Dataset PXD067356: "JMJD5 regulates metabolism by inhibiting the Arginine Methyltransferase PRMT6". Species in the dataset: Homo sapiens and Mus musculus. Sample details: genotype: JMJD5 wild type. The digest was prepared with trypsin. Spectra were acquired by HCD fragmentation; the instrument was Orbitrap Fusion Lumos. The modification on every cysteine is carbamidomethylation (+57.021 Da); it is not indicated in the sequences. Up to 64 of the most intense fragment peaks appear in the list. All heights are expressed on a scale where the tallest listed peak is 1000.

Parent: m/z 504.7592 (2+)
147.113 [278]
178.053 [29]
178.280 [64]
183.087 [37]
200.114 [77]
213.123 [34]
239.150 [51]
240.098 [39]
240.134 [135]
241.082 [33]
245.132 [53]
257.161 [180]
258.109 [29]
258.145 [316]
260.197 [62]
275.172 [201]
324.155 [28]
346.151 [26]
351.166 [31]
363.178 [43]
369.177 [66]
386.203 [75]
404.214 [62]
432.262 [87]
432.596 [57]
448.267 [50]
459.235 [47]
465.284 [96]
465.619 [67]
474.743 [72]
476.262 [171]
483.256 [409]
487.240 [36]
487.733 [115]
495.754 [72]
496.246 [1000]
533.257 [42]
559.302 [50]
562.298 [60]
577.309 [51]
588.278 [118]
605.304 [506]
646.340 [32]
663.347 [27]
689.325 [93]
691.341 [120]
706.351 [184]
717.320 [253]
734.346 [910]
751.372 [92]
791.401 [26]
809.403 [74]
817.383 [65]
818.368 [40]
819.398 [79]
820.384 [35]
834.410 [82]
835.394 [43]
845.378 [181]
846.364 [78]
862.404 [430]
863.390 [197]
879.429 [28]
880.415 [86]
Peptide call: (+43.01)-RYLEEQK
Posterior probability: 0.90
Calculated mass: 1007.5036 Da
Matched intensity: 67%
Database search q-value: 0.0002
Precursor neutral mass: 1007.504 Da
Order not shown by the fragments: none
Peak assignments: 147.113 -> y1+; 200.114 -> b1+; 240.098 -> internal EQ-H2O; 257.161 -> y2-H2O+; 258.109 -> internal EQ; 258.145 -> y2-NH3+; 275.172 -> y2+; 346.151 -> b2-NH3+; 363.178 -> b2+; 386.203 -> y3-H2O+; 404.214 -> y3+; 448.267 -> a3+; 459.235 -> b3-NH3+; 476.262 -> b3+; 495.754 -> prec-H2O++; 496.246 -> prec-NH3++; 533.257 -> y4+; 577.309 -> a4+; 588.278 -> b4-NH3+; 605.304 -> b4+; 646.340 -> y5+; 706.351 -> a5+; 717.320 -> b5-NH3+; 734.346 -> b5+; 809.403 -> y6+; 834.410 -> a6+; 845.378 -> b6-NH3+; 862.404 -> b6+